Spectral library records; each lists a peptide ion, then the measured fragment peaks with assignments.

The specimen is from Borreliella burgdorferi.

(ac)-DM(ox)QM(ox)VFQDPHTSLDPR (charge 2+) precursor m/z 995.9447
147.762 [2%]
147.781 [3%]
147.790 [2%]
147.799 [1%]
175.119 [7%] (y1)
178.209 [4%]
182.045 [1%]
212.103 [1%]
235.119 [1%] (int PH)
255.146 [3%] (y2-NH3)
263.070 [2%]
272.172 [100%] (y2)
391.130 [2%]
448.277 [2%]
474.168 [1%]
545.240 [3%]
587.317 [1%] (y5)
628.311 [3%]
633.298 [1%]
635.223 [1%]
637.312 [1%]
651.311 [5%] (int PHTSLD)
656.306 [6%]
688.364 [2%] (y6)
692.309 [3%]
720.304 [5%]
784.362 [2%]
848.365 [1%]
849.360 [1%]
894.397 [1%]
899.392 [6%]
902.421 [1%]
910.934 [6%]
922.476 [19%] (y8)
942.932 [5%]
951.448 [1%]
963.389 [6%]
977.447 [1%]
1037.506 [2%] (y9)
1133.506 [2%]
1148.541 [1%] (y10-NH3)
1165.560 [8%] (y10)
1167.551 [1%]
1197.508 [1%]
1206.544 [2%]
1223.566 [1%]
1312.631 [3%] (y11)
1322.607 [1%]
1334.611 [3%]
1411.714 [1%]
1416.647 [1%]
1421.667 [1%]
1422.690 [1%]
1434.668 [2%]
1477.706 [2%]
1498.669 [1%]
1499.667 [1%]
1531.674 [2%]
1532.673 [4%]
1549.693 [21%]
1595.684 [1%]
1596.678 [2%]
1613.687 [9%]
1614.691 [10%]
ID confidence: 90%

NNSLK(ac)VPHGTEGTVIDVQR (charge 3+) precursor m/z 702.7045
110.071 [56%] (imm H)
126.091 [35%] (imm K(ac)-NH3)
129.102 [60%]
130.086 [17%]
147.113 [26%]
175.119 [39%] (y1)
184.072 [34%]
195.040 [18%]
196.145 [16%]
212.067 [36%] (b2-NH3)
229.093 [48%] (b2)
235.119 [34%] (int PH)
242.187 [20%]
244.166 [23%]
260.197 [19%]
284.197 [18%] (int LK(ac))
298.115 [21%] (b3-H2O)
312.131 [30%]
316.126 [15%] (b3)
330.141 [19%]
371.230 [26%] (int SLK(ac))
402.247 [36%] (y3)
425.215 [40%]
443.224 [18%]
458.310 [37%]
459.267 [13%]
472.266 [13%]
497.306 [21%]
517.274 [23%] (y4)
572.353 [21%]
605.306 [16%]
606.307 [17%]
630.360 [32%] (y5)
647.333 [14%] (y12-H2O++)
656.338 [46%] (y12++)
659.411 [43%]
661.330 [55%]
685.382 [14%]
685.438 [22%]
686.440 [32%]
693.380 [16%]
695.859 [34%] (y13-H2O++)
704.864 [73%] (y13++)
719.393 [14%]
729.428 [21%] (y6)
754.399 [24%] (y14++)
799.525 [16%]
806.463 [23%]
839.451 [26%] (y15++)
839.953 [31%] (y15++ iso1)
855.543 [53%]
856.546 [100%]
887.497 [26%] (y8)
939.511 [13%] (y17++)
940.510 [13%]
993.605 [27%]
1016.535 [17%] (y9)
1080.636 [21%]
1117.588 [26%] (y10)
1133.527 [22%]
1174.609 [88%] (y11)
1180.708 [13%]
1311.666 [22%] (y12)
1408.718 [93%] (y13)
ID confidence: 98%